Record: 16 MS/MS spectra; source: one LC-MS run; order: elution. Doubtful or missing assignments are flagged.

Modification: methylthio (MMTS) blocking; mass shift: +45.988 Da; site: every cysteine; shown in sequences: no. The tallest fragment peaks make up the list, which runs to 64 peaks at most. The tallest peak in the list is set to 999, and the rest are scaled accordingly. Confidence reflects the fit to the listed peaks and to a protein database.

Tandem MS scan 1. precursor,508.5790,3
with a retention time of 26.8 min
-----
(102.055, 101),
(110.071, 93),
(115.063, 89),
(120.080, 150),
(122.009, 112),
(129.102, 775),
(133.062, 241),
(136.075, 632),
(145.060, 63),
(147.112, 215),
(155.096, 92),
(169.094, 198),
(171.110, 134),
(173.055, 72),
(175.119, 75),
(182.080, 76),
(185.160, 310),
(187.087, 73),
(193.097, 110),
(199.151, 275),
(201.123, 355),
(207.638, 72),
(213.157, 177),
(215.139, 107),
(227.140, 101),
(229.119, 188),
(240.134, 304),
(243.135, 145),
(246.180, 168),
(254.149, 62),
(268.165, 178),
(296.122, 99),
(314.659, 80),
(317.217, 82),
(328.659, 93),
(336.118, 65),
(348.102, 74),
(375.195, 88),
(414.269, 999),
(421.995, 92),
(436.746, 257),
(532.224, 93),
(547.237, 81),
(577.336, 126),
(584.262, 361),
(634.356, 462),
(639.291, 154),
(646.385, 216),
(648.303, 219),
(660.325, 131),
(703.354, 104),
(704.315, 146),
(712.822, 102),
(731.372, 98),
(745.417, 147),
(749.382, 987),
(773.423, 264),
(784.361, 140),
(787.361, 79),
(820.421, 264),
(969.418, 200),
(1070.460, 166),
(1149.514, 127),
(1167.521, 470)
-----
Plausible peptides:
#1 VEKPTCAN[Deamidated]GYPAVK (prob. 0.99)
Modified residues: deamidation on N8 | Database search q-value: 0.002 | Protein: Mucin-5AC (MUC5AC, P98088) | Species: Homo sapiens | Measured neutral mass: 1522.715 Da
Assigned peaks: y4+ = 414.269 | y7+ = 749.382 | y1-H2O+ = 129.102 | imm(Y) = 136.075 | y11+ = 1167.521 | y6+ = 634.356 | y11++ = 584.262 | a2+ = 201.123 | y8+ = 820.421 | y12++ = 648.303 | y1+ = 147.112 | y9+ = 969.418 | b2+ = 229.119 | internal PAV = 268.165 | y2+ = 246.180 | y10+ = 1070.460 | b6+ = 704.315 | y11-H2O+ = 1149.514 | y5+ = 577.336 | y13++ = 712.822 | imm(E) = 102.055 | y7++ = 375.195 | y3+ = 317.217 | internal PTC = 348.102 | y4++ = 207.638 | internal N[Deamidated]G = 173.055 | internal N[Deamidated]GY = 336.118 | internal N[Deamidated]G-CO = 145.060

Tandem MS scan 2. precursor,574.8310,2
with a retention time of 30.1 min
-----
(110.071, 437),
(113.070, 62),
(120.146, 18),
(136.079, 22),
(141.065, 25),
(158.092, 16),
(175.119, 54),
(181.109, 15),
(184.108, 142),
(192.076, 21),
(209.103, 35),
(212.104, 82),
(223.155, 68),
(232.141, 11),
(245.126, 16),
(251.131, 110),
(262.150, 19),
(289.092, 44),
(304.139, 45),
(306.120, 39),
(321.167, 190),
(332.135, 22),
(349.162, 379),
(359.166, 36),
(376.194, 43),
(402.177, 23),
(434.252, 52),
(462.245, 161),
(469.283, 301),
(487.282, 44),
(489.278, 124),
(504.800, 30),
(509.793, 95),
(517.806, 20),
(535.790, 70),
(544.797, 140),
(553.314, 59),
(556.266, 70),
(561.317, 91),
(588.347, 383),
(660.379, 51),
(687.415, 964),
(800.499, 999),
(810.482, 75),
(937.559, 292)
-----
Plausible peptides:
#1 [Delta:H(2)C(2)]-NAHLVVINSR (prob. 0.90)
Modified residues: an acetaldehyde adduct on the N-terminus | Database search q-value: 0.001 | Protein: C-type lectin domain family 10 member A (CLEC10A, Q8IUN9) | Species: Homo sapiens | Measured neutral mass: 1147.647 Da
Assigned peaks: y7+ = 800.499 | y6+ = 687.415 | imm(H) = 110.071 | y5+ = 588.347 | b3+ = 349.162 | y8++ = 469.283 | y8+ = 937.559 | a3+ = 321.167 | b4+ = 462.245 | a2+ = 184.108 | y4+ = 489.278 | b5+ = 561.317 | b2+ = 212.104 | a1+ = 113.070 | y1+ = 175.119 | a4+ = 434.252 | b6+ = 660.379 | y3+ = 376.194 | y3-NH3+ = 359.166 | internal AH = 209.103 | y9++ = 504.800 | b1+ = 141.065 | b3-NH3+ = 332.135 | y2+ = 262.150 | y1-NH3+ = 158.092 | y2-NH3+ = 245.126 | internal AH-CO = 181.109

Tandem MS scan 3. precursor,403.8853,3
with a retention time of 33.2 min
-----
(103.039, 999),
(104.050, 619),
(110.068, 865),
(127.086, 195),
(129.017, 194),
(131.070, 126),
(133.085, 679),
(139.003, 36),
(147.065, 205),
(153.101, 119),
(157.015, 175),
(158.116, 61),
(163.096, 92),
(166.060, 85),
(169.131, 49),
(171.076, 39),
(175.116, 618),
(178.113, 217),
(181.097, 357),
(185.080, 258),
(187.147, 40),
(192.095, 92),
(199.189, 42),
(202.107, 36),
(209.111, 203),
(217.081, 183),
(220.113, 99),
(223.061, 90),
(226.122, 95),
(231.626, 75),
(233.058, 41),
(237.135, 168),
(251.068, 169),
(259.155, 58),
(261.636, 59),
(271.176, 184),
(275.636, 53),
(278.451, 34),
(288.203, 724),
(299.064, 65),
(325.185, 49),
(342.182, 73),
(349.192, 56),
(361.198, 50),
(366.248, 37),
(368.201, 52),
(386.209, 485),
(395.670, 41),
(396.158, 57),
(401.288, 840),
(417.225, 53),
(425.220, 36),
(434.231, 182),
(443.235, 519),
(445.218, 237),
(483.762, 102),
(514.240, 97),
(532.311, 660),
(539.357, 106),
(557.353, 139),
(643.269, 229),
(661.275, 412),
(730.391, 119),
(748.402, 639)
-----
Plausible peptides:
#1 [Delta:H(2)C(2)]-QAVHSEMLLR (prob. 0.80)
Measured neutral mass: 1208.634 Da
Assigned peaks: y3+ = 401.288 | y2+ = 288.203 | y6+ = 748.402 | imm(M) = 104.050 | y1+ = 175.116 | y7++ = 443.235 | b4-NH3+ = 445.218 | a1+ = 127.086 | y2-NH3+ = 271.176 | y7-H2O++ = 434.231 | y6-H2O+ = 730.391 | y8-H2O++ = 483.762 | b2+ = 226.122 | b4++ = 231.626 | b3+ = 325.185

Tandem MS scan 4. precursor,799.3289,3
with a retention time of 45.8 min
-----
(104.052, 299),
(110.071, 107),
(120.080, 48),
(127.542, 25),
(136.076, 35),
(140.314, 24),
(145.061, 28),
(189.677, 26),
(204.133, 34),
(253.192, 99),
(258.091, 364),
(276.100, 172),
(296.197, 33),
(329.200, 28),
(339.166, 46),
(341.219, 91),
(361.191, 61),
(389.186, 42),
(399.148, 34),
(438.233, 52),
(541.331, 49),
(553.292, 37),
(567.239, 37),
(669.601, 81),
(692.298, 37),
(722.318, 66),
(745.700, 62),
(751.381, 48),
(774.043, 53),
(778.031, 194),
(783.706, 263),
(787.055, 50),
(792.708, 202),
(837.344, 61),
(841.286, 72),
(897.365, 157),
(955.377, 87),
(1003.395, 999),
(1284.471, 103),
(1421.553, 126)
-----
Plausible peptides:
#1 GSMIPN[Deamidated]GESVHDSGAICTCTHGK via the M+2 peak (prob. 0.90)
Modified residues: deamidation on N6 | Protein: Mucin-5AC (MUC5AC, P98088) | Species: Homo sapiens | Measured neutral mass: 2394.965 Da (M+2 peak)
Assigned peaks: y19++ = 1003.395 | b3-H2O+ = 258.091 | imm(M) = 104.052 | b3+ = 276.100 | y17++ = 897.365 | y13+ = 1421.553 | imm(H) = 110.071 | y12+ = 1284.471 | y7+ = 841.286 | a4+ = 361.191 | b4+ = 389.186 | y6+ = 692.298 | internal PN[Deamidated]GE = 399.148 | y2+ = 204.133 | b2+ = 145.061

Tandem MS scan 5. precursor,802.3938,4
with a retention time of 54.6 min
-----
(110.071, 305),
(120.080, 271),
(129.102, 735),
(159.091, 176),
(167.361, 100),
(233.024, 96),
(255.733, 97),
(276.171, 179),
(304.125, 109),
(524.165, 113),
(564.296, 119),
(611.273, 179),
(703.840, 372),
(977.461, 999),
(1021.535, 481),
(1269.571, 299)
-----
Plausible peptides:
#1 FKDSIQTLGHVDSSGQVHCVSPLLYESGR via the M+1 peak (prob. 0.60)
Measured neutral mass: 3205.546 Da (M+1 peak)
Assigned peaks: y27+++ = 977.461 | y9+ = 1021.535 | y12++ = 703.840 | imm(H) = 110.071 | imm(F) = 120.080 | b2+ = 276.171 | y5+ = 611.273 | b10++ = 564.296

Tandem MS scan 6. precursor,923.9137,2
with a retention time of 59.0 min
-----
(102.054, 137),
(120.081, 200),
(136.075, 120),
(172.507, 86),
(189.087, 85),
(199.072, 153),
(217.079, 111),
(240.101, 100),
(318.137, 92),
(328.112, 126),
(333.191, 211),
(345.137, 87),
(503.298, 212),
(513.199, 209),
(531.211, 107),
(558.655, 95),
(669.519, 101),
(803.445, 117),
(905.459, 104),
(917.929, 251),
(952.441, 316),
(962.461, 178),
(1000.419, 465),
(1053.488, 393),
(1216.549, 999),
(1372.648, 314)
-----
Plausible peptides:
#1 ESEQGVYTCTAQGIWK via the M+1 peak (prob. 0.99)
Modified residues: only the fixed ones | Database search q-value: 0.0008 | Protein: Complement C1r subcomponent (C1R, P00736) | Species: Homo sapiens | Measured neutral mass: 1845.813 Da (M+1 peak)
Assigned peaks: y10+ = 1216.549 | y9+ = 1053.488 | y8+ = 952.441 | y12+ = 1372.648 | y4+ = 503.298 | y2+ = 333.191 | b5-H2O+ = 513.199 | b2-H2O+ = 199.072 | a1+ = 102.054 | b3-H2O+ = 328.112 | imm(Y) = 136.075 | y7+ = 803.445 | b2+ = 217.079 | b5+ = 531.211 | a2+ = 189.087

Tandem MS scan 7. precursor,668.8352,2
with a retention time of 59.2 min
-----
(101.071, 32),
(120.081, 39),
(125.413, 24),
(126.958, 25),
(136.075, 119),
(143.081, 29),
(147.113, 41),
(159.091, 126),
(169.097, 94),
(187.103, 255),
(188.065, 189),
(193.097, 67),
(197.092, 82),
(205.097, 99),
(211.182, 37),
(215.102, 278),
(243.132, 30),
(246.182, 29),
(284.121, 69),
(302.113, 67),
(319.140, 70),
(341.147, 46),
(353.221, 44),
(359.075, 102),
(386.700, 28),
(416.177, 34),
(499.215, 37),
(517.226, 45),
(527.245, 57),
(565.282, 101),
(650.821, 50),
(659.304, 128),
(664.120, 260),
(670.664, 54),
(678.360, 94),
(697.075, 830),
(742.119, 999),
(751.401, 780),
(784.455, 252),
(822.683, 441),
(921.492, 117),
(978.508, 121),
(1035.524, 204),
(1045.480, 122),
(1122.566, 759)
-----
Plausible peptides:
#1 [Delta:H(2)C(2)]-STSGGTAALGCLVK (prob. 0.80)
Measured neutral mass: 1335.656 Da
Assigned peaks: y12+ = 1122.566 | b2+ = 215.102 | y11+ = 1035.524 | b8+ = 659.304 | y10+ = 978.508 | y9+ = 921.492 | y5+ = 565.282 | y6+ = 678.360 | b2-H2O+ = 197.092 | b3-H2O+ = 284.121 | b4-H2O+ = 341.147 | b6+ = 517.226 | y1+ = 147.113 | b6-H2O+ = 499.215 | b5+ = 416.177 | y2+ = 246.182

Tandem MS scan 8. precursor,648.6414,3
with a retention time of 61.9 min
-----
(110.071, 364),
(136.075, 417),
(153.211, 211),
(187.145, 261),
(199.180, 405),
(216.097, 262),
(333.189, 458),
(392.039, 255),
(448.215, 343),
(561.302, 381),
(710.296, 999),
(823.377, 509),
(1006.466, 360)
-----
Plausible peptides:
#1 NLNEKDYELLCLDGTR via the M+2 peak (prob. 0.90)
Modified residues: only the fixed ones | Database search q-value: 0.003 | Protein: Serotransferrin (TF, P02787) | Species: Homo sapiens | Measured neutral mass: 1942.902 Da (M+2 peak)
Assigned peaks: y6+ = 710.296 | y7+ = 823.377 | y3+ = 333.189 | imm(Y) = 136.075 | y5+ = 561.302 | y4+ = 448.215 | y4-NH3++ = 216.097

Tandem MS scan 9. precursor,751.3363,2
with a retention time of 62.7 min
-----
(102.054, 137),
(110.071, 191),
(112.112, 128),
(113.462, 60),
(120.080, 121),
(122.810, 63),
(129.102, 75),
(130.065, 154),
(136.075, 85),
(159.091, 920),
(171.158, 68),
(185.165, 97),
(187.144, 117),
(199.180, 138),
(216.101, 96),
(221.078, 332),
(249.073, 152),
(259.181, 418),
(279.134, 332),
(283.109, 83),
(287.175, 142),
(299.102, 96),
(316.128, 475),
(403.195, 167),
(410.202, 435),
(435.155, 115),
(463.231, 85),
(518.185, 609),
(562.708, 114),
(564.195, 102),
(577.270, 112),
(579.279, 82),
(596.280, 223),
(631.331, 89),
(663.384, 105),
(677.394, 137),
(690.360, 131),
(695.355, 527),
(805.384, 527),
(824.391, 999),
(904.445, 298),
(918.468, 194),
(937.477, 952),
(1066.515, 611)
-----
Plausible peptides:
#1 CVWEIEVNSGYR via the M+1 peak (prob. 0.99)
Modified residues: only the fixed ones | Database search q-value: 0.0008 | Protein: Scavenger receptor cysteine-rich domain-containing protein DMBT1 (DMBT1, Q9UGM3) | Species: Homo sapiens | Measured neutral mass: 1500.658 Da (M+1 peak)
Assigned peaks: y7+ = 824.391 | y8+ = 937.477 | imm(W) = 159.091 | y9+ = 1066.515 | y6+ = 695.355 | internal WE = 316.128 | a2+ = 221.078 | y5+ = 596.280 | b2+ = 249.073 | imm(E) = 102.054 | b3+ = 435.155 | b4+ = 564.195 | imm(Y) = 136.075

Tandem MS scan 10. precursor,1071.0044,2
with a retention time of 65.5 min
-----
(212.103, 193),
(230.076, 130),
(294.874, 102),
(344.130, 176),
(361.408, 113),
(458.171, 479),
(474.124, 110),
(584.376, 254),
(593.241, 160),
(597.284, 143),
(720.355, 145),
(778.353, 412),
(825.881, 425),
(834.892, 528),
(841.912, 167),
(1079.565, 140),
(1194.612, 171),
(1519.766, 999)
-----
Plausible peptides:
#1 NPMDYPVEDAFCKPQLVK via the M+1 peak (prob. 0.90)
Modified residues: only the fixed ones | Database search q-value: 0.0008 | Protein: Retinoic acid-induced protein 3 (GPRC5A, Q8NFJ5) | Species: Homo sapiens | Measured neutral mass: 2139.994 Da (M+1 peak)
Assigned peaks: y13+ = 1519.766 | b4+ = 458.171 | y5+ = 584.376 | b2+ = 212.103 | internal PMD = 344.130 | y10+ = 1194.612 | y14++ = 841.912 | y9+ = 1079.565

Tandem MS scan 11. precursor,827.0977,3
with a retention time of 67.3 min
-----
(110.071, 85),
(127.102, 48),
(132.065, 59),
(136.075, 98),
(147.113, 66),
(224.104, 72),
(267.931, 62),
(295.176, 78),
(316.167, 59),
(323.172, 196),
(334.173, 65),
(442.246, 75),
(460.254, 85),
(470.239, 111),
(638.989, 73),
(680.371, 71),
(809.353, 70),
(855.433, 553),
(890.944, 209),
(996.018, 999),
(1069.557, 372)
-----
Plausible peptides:
#1 GPSVFPLAPSSKSTSGGTAALGCLVK via the M+1 peak (prob. 0.60)
Measured neutral mass: 2478.271 Da (M+1 peak)
Assigned peaks: y21++ = 996.018 | y18++ = 855.433 | y22++ = 1069.557 | y19++ = 890.944 | b4-H2O+ = 323.172 | b5-H2O+ = 470.239 | b3-H2O+ = 224.104 | b7-H2O+ = 680.371 | y1+ = 147.113

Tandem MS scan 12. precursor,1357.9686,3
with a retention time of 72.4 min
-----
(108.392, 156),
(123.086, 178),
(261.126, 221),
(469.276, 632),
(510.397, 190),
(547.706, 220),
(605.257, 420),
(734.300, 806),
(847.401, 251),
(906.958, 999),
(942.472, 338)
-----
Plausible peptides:
#1 [Delta:H(2)C(2)]-AYSQEEITQGFEETGDTLYAPYSTHFQLQNQPPQK (prob. 0.40)
Measured neutral mass: 4070.884 Da
Assigned peaks: y15++ = 906.958 | b6+ = 734.300 | y4+ = 469.276 | b5+ = 605.257 | y16++ = 942.472 | b2+ = 261.126

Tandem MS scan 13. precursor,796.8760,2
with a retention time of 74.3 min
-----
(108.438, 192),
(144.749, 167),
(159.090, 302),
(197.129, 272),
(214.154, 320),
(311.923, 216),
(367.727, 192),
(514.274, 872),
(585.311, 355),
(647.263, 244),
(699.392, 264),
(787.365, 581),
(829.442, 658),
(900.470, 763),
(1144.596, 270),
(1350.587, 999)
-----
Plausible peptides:
#1 QLGCGWAMLAPGNAR via the M+2 peak (prob. 0.90)
Modified residues: only the fixed ones | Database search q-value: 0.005 | Protein: Scavenger receptor cysteine-rich domain-containing protein DMBT1 (DMBT1, Q9UGM3) | Species: Homo sapiens | Measured neutral mass: 1591.737 Da (M+2 peak)
Assigned peaks: y5+ = 514.274 | y9+ = 900.470 | y8+ = 829.442 | precursor-NH3++ = 787.365 | y6+ = 585.311 | a2+ = 214.154 | imm(W) = 159.090

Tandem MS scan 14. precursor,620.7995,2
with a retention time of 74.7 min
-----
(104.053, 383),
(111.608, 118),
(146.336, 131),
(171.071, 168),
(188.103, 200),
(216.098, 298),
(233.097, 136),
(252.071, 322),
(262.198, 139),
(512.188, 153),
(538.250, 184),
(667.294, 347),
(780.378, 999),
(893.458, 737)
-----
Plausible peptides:
#1 NTMILEICTR via the M+1 peak (prob. 0.99)
Modified residues: only the fixed ones | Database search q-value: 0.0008 | Protein: Complement C3 (C3, P01024) | Species: Homo sapiens | Measured neutral mass: 1239.584 Da (M+1 peak)
Assigned peaks: y6+ = 780.378 | y7+ = 893.458 | imm(M) = 104.053 | y5+ = 667.294 | b2+ = 216.098 | a2+ = 188.103 | y4+ = 538.250 | internal TM = 233.097

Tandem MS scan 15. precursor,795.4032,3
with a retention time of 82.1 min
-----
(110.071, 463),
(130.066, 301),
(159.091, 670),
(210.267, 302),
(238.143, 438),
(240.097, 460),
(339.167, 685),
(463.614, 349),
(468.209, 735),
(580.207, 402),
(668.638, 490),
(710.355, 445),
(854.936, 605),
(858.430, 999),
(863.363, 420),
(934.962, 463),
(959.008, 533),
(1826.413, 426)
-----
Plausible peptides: none found
Measured neutral mass: 2383.188 Da

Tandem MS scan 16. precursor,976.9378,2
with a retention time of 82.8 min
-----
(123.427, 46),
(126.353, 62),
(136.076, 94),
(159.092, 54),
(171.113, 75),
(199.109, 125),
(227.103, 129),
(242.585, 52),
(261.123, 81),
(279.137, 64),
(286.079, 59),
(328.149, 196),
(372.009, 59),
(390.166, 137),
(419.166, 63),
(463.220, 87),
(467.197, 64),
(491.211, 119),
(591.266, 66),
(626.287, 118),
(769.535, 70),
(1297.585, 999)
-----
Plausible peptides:
#1 TPEYYPNAGLIMNYCR via the M+2 peak (prob. 0.80)
Measured neutral mass: 1951.861 Da (M+2 peak)
Assigned peaks: y11+ = 1297.585 | b3+ = 328.149 | internal PEY = 390.166 | internal PE = 227.103 | b2+ = 199.109 | b4+ = 491.211 | imm(Y) = 136.076 | a4+ = 463.220 | internal YP = 261.123 | a2+ = 171.113

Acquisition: The origin of the sample is Homo sapiens. The study tests whether human amniotic fluid glycoproteins bind the macrophage galactose-type C-type lectin (MGL, CLEC10A), a possible immunoregulatory route during pregnancy. Amniotic fluid proteins were isolated by MGL pull-down and by the GalNAc-binding lectins WFL and VVL, and identified by LC-MS/MS. MGL-isolated proteins were also separated by gel into fractions. Digestion was done with trypsin. Data acquired on Orbitrap Exploris 480.